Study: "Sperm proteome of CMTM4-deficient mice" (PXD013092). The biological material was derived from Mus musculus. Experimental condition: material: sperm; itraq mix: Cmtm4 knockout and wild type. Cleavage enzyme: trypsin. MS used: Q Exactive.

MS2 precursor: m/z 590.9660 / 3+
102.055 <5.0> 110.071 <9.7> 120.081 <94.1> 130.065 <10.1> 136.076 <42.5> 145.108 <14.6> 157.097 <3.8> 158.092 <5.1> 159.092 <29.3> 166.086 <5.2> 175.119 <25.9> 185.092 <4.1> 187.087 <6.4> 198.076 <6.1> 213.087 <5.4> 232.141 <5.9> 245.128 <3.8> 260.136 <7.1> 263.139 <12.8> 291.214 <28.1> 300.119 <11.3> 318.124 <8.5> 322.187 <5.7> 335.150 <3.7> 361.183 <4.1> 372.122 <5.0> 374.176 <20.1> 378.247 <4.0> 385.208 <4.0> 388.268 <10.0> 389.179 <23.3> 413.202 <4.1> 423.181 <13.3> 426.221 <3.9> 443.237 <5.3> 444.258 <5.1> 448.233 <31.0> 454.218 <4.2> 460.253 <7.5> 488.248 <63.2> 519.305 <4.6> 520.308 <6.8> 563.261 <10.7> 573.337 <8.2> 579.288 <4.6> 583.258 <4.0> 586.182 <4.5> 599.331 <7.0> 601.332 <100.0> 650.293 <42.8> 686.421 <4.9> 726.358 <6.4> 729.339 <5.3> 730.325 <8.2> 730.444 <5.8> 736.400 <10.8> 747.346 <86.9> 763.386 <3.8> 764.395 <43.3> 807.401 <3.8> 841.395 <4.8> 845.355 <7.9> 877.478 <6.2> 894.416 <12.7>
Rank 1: [+144.1021]-DEVLYLFPSDLC[+57.0215]R
Probability correct: 0.99
Modified residues: an iTRAQ 4-plex tag on the N-terminus and carbamidomethylation on C12
Molecular formula: C77[13C]3H123N18[15N]O24S
Precursor error: -1.0 ppm
Explained intensity: 75%
Backbone bonds with an ion: 12 of 12
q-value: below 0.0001
Precursor neutral mass: 1769.876 Da
Residues whose order the peaks leave open: none
Annotated peaks:
102.055 <5.0>[imm(E)] 110.071 <9.7>[n/a] 120.081 <94.1>[imm(F)] 130.065 <10.1>[n/a] 136.076 <42.5>[imm(Y)] 145.108 <14.6>[cleaved tag] 157.097 <3.8>[internal-PS-CO] 158.092 <5.1>[y1-NH3+] 159.092 <29.3>[n/a] 166.086 <5.2>[n/a] 175.119 <25.9>[y1+] 185.092 <4.1>[internal-PS] 187.087 <6.4>[n/a] 198.076 <6.1>[n/a] 213.087 <5.4>[n/a] 232.141 <5.9>[a1+] 245.128 <3.8>[internal-FP] 260.136 <7.1>[b1+] 263.139 <12.8>[n/a] 291.214 <28.1>[n/a] 300.119 <11.3>[internal-PSD] 318.124 <8.5>[y2-NH3+] 322.187 <5.7>[n/a] 335.150 <3.7>[y2+] 361.183 <4.1>[a2+] 372.122 <5.0>[n/a] 374.176 <20.1>[y6++] 378.247 <4.0>[n/a] 385.208 <4.0>[n/a] 388.268 <10.0>[n/a] 389.179 <23.3>[b2+] 413.202 <4.1>[internal-PSDL] 423.181 <13.3>[n/a] 426.221 <3.9>[n/a] 443.237 <5.3>[n/a] 444.258 <5.1>[n/a] 448.233 <31.0>[y3+] 454.218 <4.2>[n/a] 460.253 <7.5>[a3+] 488.248 <63.2>[b3+] 519.305 <4.6>[n/a] 520.308 <6.8>[n/a] 563.261 <10.7>[y4+] 573.337 <8.2>[a4+] 579.288 <4.6>[n/a] 583.258 <4.0>[n/a] 586.182 <4.5>[n/a] 599.331 <7.0>[n/a] 601.332 <100.0>[b4+] 650.293 <42.8>[y5+] 686.421 <4.9>[n/a] 726.358 <6.4>[n/a] 729.339 <5.3>[y6-H2O+] 730.325 <8.2>[y6-NH3+] 730.444 <5.8>[n/a] 736.400 <10.8>[a5+] 747.346 <86.9>[y6+] 763.386 <3.8>[n/a] 764.395 <43.3>[b5+] 807.401 <3.8>[n/a] 841.395 <4.8>[n/a] 845.355 <7.9>[n/a] 877.478 <6.2>[b6+] 894.416 <12.7>[y7+]